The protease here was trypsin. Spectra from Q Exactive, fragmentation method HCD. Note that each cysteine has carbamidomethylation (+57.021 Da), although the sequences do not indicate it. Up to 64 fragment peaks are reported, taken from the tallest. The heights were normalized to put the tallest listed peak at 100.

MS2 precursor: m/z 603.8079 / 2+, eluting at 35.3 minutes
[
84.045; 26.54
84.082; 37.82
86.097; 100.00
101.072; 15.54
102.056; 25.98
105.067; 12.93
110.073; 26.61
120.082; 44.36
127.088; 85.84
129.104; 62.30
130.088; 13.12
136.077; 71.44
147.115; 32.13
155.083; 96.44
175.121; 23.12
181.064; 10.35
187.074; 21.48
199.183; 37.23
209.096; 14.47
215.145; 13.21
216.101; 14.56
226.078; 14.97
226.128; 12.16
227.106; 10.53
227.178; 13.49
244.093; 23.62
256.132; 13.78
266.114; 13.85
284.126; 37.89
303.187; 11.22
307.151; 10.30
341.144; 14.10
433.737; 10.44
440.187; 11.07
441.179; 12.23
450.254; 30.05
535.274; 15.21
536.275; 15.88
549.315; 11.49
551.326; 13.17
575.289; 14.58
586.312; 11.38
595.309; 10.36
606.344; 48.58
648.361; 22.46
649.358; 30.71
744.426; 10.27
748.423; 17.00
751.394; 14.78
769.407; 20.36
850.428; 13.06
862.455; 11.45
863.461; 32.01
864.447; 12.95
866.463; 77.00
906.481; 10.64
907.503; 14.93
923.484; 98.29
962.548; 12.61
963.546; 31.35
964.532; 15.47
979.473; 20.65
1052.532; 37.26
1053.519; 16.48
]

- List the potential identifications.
  GPEGPYGVFAGR 99%

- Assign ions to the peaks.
  84.045 is immonium E-H2O, 102.056 is immonium E, 120.082 is immonium F, 127.088 is a2, 136.077 is immonium Y, 155.083 is b2, 175.121 is y1, 187.074 is internal EG, 209.096 is internal PE-H2O, 227.106 is internal PE, 256.132 is a3, 266.114 is b3-H2O, 284.126 is b3, 341.144 is b4, 433.737 is y8 2+, 450.254 is y4, 549.315 is y5, 575.289 is y11 2+, 606.344 is y6, 769.407 is y7, 866.463 is y8, 923.484 is y9, 1052.532 is y10

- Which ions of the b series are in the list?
  b2, b3 and b4.

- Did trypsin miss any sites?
  Count: 0.

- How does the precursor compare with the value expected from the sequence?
  Theoretical m/z = 603.7987, thus error = +15.2 ppm.

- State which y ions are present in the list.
  y1, y4, y5, y6, y7, y8, y9, y10 and y11.